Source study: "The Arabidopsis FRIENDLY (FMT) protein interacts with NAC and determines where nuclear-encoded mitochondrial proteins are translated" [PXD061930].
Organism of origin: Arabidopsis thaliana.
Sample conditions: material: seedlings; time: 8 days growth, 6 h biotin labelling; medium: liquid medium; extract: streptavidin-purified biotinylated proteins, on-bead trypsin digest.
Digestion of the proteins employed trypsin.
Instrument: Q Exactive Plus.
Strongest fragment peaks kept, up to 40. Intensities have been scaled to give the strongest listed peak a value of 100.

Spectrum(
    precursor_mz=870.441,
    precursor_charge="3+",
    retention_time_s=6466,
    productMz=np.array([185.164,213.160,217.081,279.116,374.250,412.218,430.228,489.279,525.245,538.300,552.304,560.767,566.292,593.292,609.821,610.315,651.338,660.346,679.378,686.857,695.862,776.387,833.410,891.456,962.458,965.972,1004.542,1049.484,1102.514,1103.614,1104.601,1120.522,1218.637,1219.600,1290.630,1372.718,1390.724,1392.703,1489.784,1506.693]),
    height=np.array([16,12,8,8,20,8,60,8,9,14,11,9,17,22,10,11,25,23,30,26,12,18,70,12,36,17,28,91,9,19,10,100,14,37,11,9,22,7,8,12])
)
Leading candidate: VLSEHLPDLVDTAVASEGGTEDAKR
Est. probability: 99%
Modified residues: none
Molecular formula: C110H181N31O42
Taxon: Arabidopsis thaliana
Assignments: 374.25 (y3), 489.28 (y4), 776.39 (y7), 833.41 (y8), 962.46 (y9), 1049.48 (y10), 525.25 (y10^2+), 1120.52 (y11), 560.77 (y11^2+), 1219.60 (y12), 1290.63 (y13), 1506.69 (y15), 965.97 (y19^2+), 213.16 (b2), 566.29 (b5), 679.38 (b6), 891.46 (b8), 1004.54 (b9), 1103.61 (b10), 552.30 (b10^2+), 1218.64 (b11), 609.82 (b11^2+), 660.35 (b12^2+), 1390.72 (b13), 695.86 (b13^2+), 1489.78 (b14), 1102.51 (y11-H2O), 651.34 (b12-H2O^2+), 1372.72 (b13-H2O), 686.86 (b13-H2O^2+), 185.16 (a2), 538.30 (a5), 217.08 (SE internal)